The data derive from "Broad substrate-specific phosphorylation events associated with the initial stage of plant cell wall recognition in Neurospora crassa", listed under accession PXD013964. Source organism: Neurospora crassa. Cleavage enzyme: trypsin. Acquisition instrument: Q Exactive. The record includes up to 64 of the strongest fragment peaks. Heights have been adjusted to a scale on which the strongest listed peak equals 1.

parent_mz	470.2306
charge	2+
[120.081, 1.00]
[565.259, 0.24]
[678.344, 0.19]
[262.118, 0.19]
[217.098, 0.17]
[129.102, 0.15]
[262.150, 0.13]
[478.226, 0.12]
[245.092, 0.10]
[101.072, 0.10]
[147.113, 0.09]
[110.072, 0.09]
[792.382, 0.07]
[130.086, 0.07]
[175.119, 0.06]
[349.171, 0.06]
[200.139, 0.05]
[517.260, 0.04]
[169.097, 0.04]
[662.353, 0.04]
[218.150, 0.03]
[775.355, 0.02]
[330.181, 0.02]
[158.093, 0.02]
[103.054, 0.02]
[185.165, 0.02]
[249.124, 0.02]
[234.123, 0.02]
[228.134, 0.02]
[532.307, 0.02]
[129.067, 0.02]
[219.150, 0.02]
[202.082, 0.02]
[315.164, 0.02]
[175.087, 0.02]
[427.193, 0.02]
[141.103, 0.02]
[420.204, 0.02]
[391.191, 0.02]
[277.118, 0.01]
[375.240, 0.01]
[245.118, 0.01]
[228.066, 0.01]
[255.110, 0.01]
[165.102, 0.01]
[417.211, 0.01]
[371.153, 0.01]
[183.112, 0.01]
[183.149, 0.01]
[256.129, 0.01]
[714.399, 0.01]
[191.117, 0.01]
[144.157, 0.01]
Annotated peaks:
175.12	y1
262.15	y2
391.19	y3
478.23	y4
565.26	y5
678.34	y6
792.38	y7
262.12	b2
158.09	y1-NH3
775.36	y7-NH3
245.09	b2-NH3
234.12	a2
200.14	internal NL-CO
228.13	internal NL
315.16	internal NLS
120.08	Imm-F
Interpretation: FNLSSESR
Chance of being right: 99%
Modified residues: none
Error: +0.9 ppm
Backbone bonds with an ion: 7 of 7
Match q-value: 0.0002
Source protein: Alpha-aminoadipate reductase (lys-3, Q1K933)
Residues: 233-240
Species: Neurospora crassa
Stretches of unproven order: none